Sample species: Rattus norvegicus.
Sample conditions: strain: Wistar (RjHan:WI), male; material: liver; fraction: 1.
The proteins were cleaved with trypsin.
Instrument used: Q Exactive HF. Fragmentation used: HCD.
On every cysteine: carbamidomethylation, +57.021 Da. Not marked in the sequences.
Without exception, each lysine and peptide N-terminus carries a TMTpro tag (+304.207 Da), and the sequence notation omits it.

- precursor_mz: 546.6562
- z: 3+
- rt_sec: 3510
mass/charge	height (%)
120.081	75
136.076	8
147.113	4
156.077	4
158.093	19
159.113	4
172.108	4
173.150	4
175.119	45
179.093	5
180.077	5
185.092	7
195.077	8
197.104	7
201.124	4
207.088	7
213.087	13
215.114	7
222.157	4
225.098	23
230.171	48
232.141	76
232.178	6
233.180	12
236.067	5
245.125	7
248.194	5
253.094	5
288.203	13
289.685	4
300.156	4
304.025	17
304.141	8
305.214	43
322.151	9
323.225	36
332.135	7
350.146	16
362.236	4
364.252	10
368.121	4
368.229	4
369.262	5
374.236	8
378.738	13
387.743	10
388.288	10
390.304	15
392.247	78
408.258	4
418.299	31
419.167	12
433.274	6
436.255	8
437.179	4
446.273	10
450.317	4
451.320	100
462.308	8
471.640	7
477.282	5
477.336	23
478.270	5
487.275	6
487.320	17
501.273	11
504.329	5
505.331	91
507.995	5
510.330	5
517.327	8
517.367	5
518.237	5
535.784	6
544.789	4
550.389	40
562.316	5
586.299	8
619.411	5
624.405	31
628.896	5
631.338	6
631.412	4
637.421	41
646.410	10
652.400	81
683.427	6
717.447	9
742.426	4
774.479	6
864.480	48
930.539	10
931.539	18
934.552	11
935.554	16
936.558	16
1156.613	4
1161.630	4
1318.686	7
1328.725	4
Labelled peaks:
y1	451.32
y2	550.39
y3	637.42
y4	774.48
y4++	387.74
b1	392.25
b2	505.33
b3	652.40
b5	864.48
b6++	501.27
b7++	544.79
y3-H2O	619.41
y4-H2O++	378.74
y5-H2O++	436.26
b2-H2O	487.32
b7-H2O++	535.78
a1	364.25
a2	477.34
a3	624.41
internal-PD-CO	185.09
internal-HS-CO	197.10
internal-HS-H2O	207.09
internal-PD	213.09
internal-HS	225.10
internal-DH	253.09
internal-PDH	350.15
internal-PDHS	437.18
F immonium	120.08
whole tag	305.21
Sequence: SLFPDHSVK
Match probability: 99%
Modified residues: only the fixed ones; Molecular formula: C63[13C]14H122N14[15N]4O20; Calculated monoisotopic mass: 1636.9434 Da; Error: +2.1 ppm; Bonds covered: 7 of 8; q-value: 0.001; Measured neutral mass: 1636.947 Da